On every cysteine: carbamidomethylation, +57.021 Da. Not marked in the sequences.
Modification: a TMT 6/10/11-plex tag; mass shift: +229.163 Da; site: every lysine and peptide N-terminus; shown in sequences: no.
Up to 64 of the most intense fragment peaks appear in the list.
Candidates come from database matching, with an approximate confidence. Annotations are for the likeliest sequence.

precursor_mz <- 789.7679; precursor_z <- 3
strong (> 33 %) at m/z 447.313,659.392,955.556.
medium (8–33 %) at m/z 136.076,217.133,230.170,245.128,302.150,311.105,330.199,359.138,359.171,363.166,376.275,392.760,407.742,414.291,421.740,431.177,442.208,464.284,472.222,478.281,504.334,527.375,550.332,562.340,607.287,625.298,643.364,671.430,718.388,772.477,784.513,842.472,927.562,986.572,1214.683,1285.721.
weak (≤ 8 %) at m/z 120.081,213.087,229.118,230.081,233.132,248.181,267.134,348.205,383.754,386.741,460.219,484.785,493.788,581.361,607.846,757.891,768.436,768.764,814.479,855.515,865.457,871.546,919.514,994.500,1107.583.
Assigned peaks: 376.275 [y1], 447.313 [y2], 562.340 [y3], 659.392 [y4], 330.199 [y4^2], 772.477 [y5], 386.741 [y5^2], 919.514 [y6], 414.291 [b2], 527.375 [b3], 671.430 [b5], 784.513 [b6], 871.546 [b7], 986.572 [b8], 1214.683 [b10], 1285.721 [b11], 855.515 [y6-CH4SO], 768.436 [parent-CH4SO^3], 213.087 [PD internal], 229.118 [DL internal], 311.105 [YM[Oxidation] internal], 431.177 [SDLD internal], 136.076 [imm Y], 230.170 [intact tag], 768.764 [parent-CH4SO^3+i]
What it could be: {"AIIGSISDLDAYM[Oxidation]LPDAK": 0.99}
Formula: C100[13C]8H177N21[15N]2O33S | Share of listed intensity explained: 49% | Backbone bonds with an ion: 14 of 17 | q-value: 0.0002 | Neutral mass: 2366.282 Da | Residues whose order the peaks leave open: A1-I2, G4-S5, L9-D10

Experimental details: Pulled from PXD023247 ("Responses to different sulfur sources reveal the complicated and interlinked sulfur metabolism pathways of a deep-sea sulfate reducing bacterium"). Biological source: Oceanidesulfovibrio marinus. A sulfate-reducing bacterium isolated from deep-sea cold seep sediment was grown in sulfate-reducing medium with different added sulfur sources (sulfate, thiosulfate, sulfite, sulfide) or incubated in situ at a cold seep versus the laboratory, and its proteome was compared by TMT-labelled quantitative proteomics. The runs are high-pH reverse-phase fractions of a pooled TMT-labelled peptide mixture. The protein sample was treated with trypsin for digestion. Instrument: Q Exactive Plus (fragmentation by HCD).